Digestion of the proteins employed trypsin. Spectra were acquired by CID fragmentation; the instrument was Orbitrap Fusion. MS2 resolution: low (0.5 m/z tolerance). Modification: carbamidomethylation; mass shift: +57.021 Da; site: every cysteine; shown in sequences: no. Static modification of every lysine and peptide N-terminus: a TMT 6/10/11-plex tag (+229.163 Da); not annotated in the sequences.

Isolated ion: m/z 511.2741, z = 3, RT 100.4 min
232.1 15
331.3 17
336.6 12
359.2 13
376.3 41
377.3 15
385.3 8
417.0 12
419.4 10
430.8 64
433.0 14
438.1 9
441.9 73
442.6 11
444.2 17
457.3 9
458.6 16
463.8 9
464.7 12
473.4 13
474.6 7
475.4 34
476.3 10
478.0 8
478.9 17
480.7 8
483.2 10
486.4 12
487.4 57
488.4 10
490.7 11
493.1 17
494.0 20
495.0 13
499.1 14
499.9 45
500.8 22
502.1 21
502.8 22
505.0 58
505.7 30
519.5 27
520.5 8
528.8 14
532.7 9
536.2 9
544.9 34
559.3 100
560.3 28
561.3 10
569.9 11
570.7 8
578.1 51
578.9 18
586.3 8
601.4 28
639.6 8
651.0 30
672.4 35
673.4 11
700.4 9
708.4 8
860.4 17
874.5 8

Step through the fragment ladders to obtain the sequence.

The precursor's neutral mass is 1530.800 Da, given m/z 511.2741 and charge 3+.

y ions read from the C-terminal end; the starting point is water plus a proton (19.018):
y2 232.1: +213.1 = tentatively G + R, or N + V, order unknown
y3 331.3: +99.2 = V
y4 444.2: +112.9 = L/I
y5 559.3: +115.1 = D
y6 672.4: +113.1 = L/I
Spacing between the final y ion and MH+: 859.4 = residues left unassigned

b ions, from the N-terminus, starting at a proton (1.007):
b2 457.3: +456.3 = tentatively A + R, or L/I + N, or Q + V, after taking off the terminal +229.16, order unknown
b3 586.3: +129.0 = E
b4 700.4: +114.1 = N
b5 860.4: +160.0 = C(+57.02)

Result: [456.3]ENCLDLV[213.1], incomplete where a mass is shown. I and L are not distinguished.

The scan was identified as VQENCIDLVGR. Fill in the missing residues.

(tmt)-VQ accounts for the 456.3 gap (calc. 456.290).
GR accounts for the 213.1 gap (calc. 213.123).
Its calculated mass is 1530.803 Da, and the precursor gives 1530.800.

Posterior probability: 99%
Fragment assignments: y2 +GR = 232.1, y3 +V = 331.3, y4 +L = 444.2, y5 +D = 559.3, y6 +I = 672.4, y7++ +C = 417.0, b2 +VQ = 457.3, b3 +E = 586.3, b4 +N = 700.4, b5 +C = 860.4, b5++ = 430.8, b6++ +I = 487.4, b7++ +D = 544.9, b8++ +L = 601.4, b9++ +V = 651.0, prec-H2O+++ = 505.7, y5 iso1 = 560.3, y6 iso1 = 673.4